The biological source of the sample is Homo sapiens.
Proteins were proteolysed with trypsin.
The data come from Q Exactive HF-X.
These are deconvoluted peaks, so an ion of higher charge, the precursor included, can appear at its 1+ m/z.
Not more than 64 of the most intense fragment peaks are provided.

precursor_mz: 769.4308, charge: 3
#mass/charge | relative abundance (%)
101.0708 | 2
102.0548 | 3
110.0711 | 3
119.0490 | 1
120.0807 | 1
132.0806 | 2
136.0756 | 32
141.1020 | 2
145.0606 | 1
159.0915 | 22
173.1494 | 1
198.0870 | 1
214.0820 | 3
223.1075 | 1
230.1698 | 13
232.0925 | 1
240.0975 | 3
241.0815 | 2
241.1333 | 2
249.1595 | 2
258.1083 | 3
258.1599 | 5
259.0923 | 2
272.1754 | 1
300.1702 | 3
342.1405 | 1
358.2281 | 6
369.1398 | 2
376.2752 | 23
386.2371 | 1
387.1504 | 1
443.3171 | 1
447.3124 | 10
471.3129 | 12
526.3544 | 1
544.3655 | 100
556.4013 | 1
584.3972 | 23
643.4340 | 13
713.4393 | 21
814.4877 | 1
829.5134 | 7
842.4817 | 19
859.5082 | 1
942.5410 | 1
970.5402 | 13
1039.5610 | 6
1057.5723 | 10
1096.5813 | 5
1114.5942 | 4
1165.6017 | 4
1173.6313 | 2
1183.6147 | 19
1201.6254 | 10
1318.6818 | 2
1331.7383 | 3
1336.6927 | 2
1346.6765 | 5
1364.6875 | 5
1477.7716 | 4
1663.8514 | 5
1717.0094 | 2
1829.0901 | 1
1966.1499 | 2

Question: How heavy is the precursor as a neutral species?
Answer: The value is 2305.271 Da, the product of (m/z − 1.00728) and 3.

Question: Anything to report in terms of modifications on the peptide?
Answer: Yes, a TMT 6/10/11-plex tag on the N-terminus and a TMT 6/10/11-plex tag on K16.

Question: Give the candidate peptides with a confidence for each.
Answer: (tmt)-QIIEEQSGSYIWVPAK(tmt)
Certainty: 0.99

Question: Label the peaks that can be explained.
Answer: 101.07 immonium Q | 102.05 immonium E | 136.08 immonium Y | 145.06 int SG | 159.09 immonium W | 214.08 int SGS-H2O | 230.17 whole tag | 232.09 int SGS | 240.10 int EQ-H2O | 241.08 int EE-H2O | 258.11 int EQ | 259.09 int EE | 272.18 int IW-CO | 300.17 int IW | 358.23 b1+ | 369.14 int EEQ-H2O | 376.28 y1+ | 387.15 int EEQ | 443.32 a2+ | 447.31 y2+ | 471.31 b2+ | 526.35 y3-H2O+ | 544.37 y3+ | 556.40 a3+ | 584.40 b3+ | 643.43 y4+ | 713.44 b4+ | 814.49 a5+ | 829.51 y5+ | 842.48 b5+ | 942.54 a6+ | 970.54 b6+ | 1039.56 b7-H2O+ | 1057.57 b7+ | 1096.58 b8-H2O+ | 1114.59 b8+ | 1173.63 a9+ | 1183.61 b9-H2O+ | 1201.63 b9+ | 1336.69 a10+ | 1346.68 b10-H2O+ | 1364.69 b10+ | 1477.77 b11+ | 1663.85 b12+

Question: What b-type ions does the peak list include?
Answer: b1, b2, b3, b4, b5, b6, b7, b8, b9, b10, b11 and b12.